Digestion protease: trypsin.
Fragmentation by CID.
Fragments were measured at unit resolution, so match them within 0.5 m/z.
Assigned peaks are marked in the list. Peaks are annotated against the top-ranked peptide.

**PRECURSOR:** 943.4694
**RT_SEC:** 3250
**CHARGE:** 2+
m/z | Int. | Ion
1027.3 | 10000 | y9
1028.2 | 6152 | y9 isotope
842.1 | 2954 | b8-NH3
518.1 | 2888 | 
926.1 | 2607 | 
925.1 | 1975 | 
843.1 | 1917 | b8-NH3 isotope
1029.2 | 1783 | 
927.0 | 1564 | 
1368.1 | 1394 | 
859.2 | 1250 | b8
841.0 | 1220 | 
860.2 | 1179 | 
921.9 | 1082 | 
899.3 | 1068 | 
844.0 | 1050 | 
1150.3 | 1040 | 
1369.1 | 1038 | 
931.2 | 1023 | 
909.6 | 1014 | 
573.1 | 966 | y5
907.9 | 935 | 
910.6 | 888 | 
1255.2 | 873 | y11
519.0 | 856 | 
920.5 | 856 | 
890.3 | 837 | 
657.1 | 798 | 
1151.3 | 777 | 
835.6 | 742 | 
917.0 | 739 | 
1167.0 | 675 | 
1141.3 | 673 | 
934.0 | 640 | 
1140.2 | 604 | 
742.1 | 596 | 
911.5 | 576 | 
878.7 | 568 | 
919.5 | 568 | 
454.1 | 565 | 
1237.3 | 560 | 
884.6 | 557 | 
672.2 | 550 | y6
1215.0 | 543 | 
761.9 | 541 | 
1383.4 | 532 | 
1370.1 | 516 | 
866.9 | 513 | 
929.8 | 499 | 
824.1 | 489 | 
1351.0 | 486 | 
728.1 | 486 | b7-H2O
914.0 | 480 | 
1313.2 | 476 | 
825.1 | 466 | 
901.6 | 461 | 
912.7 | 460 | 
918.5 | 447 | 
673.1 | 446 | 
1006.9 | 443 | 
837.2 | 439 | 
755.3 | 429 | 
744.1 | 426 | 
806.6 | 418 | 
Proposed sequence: VSANMQDIPEEVGQIQK
Estimated probability: 90%
Modifications: none; Formula: C79H132N22O29S; Precursor error: -0.5 ppm; Explained intensity: 36%; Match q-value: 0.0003; Neutral mass: 1884.924 Da; Residues the ladder does not order: V1-Q6, D7-I8, P9-E11, G13-K17